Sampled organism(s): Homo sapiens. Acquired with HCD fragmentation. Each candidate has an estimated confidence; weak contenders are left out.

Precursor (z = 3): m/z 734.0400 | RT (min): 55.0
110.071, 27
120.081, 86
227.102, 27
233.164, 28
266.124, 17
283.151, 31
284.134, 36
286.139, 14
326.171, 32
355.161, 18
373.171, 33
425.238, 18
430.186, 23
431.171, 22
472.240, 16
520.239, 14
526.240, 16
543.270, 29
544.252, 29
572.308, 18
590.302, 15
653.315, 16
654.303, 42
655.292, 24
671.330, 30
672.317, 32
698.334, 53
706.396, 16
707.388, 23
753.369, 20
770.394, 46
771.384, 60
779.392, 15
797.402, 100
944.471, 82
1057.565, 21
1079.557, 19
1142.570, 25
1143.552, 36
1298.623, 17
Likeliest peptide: DKEPEVVFIGDSLVQLM[Oxidation]HQ
How sure: highly likely
Modifications: oxidation on M17
Error: +4.5 ppm
Intensity explained: 68%
Bonds covered: 10 of 18
Protein: Platelet-activating factor acetylhydrolase IB subunit alpha1 (PAFAH1B3, Q15102)
Species: Homo sapiens
Measured neutral mass: 2199.098 Da
Fragment assignments:
110.071, 27 "imm. H"
120.081, 86 "imm. F"
227.102, 27 "b2-NH3"
233.164, 28 "?"
266.124, 17 "y2-H2O"
283.151, 31 "?"
284.134, 36 "y2"
286.139, 14 "IGD internal"
326.171, 32 "PEV internal"
355.161, 18 "b3-H2O"
373.171, 33 "b3"
425.238, 18 "PEVV internal"
430.186, 23 "?"
431.171, 22 "y3"
472.240, 16 "?"
520.239, 14 "?"
526.240, 16 "y4-H2O"
543.270, 29 "?"
544.252, 29 "y4"
572.308, 18 "PEVVF internal"
590.302, 15 "?"
653.315, 16 "?"
654.303, 42 "?"
655.292, 24 "y5-NH3"
671.330, 30 "?"
672.317, 32 "y5"
698.334, 53 "b6"
706.396, 16 "?"
707.388, 23 "?"
753.369, 20 "?"
770.394, 46 "?"
771.384, 60 "y6"
779.392, 15 "b7-H2O"
797.402, 100 "b7"
944.471, 82 "b8"
1057.565, 21 "b9"
1079.557, 19 "?"
1142.570, 25 "?"
1143.552, 36 "y10"
1298.623, 17 "b12-H2O"